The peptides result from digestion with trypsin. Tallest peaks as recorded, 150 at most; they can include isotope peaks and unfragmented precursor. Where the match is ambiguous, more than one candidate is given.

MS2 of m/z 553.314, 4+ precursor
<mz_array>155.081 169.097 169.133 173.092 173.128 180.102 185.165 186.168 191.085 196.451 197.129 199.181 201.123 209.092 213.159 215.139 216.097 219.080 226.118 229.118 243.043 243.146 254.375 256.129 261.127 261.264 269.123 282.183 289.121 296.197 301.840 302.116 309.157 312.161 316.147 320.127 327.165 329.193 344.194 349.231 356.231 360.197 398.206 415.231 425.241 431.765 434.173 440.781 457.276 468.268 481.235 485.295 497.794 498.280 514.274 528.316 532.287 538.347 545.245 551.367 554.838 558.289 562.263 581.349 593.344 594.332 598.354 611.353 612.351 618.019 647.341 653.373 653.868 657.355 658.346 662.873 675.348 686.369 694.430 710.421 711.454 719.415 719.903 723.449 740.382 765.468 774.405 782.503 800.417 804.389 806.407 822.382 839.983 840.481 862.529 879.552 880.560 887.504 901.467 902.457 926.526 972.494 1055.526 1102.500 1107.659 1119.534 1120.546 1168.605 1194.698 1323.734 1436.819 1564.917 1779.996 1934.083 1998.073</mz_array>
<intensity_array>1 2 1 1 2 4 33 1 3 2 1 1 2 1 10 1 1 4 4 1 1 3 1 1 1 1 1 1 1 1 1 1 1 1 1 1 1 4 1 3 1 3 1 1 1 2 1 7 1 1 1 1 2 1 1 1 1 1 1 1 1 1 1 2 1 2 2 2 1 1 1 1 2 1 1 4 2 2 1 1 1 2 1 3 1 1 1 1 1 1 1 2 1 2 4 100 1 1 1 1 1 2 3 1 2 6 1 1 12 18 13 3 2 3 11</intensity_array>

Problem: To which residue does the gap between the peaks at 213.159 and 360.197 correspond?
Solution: Peak-to-peak difference 147.038; matches methionine (M) with oxidation, residue mass 147.035.

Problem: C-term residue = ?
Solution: That is arginine (R).

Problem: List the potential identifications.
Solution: VIM[Oxidation]ATNKIESLDPALIRPGR (confidence 0.99)

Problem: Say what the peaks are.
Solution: 879.55 = y8, 185.17 = a2, 1323.73 = y12, 1436.82 = y13, 1194.70 = y11, 1998.07 = y18, 213.16 = b2, 219.08 = internal-M[Oxidation]A, 329.19 = y3, 862.53 = y8-NH3, 360.20 = b3, 1934.08 = y18-CH4SO, 243.15 = internal-NK, 191.09 = internal-M[Oxidation]A-CO, 1564.92 = y14, 581.35 = y5-NH3, 173.13 = internal-SL-CO, 497.79 = y9++, 1780.00 = y16, 1107.66 = y10, 431.77 = y8-NH3++, 169.10 = internal-PA, 201.12 = internal-SL, 694.43 = y6-NH3, 261.13 = internal-IM[Oxidation], 551.37 = internal-PALIR, 468.27 = y4-NH3, 155.08 = internal-PG, 282.18 = internal-PAL, 839.98 = y15++, 434.17 = internal-M[Oxidation]ATN, 356.23 = y6++, 344.19 = internal-TNK, 485.30 = y4, 765.47 = y7-NH3, 302.12 = internal-M[Oxidation]AT-H2O, 711.45 = y6, 320.13 = internal-M[Oxidation]AT, 457.28 = internal-TNKI, 296.20 = b3-CH4SO, 216.10 = internal-TN, 782.50 = y7, 710.42 = b7-CH4SO, 415.23 = internal-ATNK, 887.50 = b8, 653.37 = y12-H2O++, 514.27 = b5-H2O, 880.56 = y8 13C, 173.09 = internal-AT, 229.12 = internal-LD, 186.17 = a2 13C

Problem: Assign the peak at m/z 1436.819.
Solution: At m/z 1436.819 the ion is y13, which denotes the last 13 residues (IESLDPALIRPGR), charge 1+.

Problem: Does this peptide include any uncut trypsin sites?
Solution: After K7; 1 in total.

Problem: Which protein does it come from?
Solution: 26S proteasome regulatory subunit 4 homolog (SMACR_03926, A0A8S8ZW13), residues 346 to 365.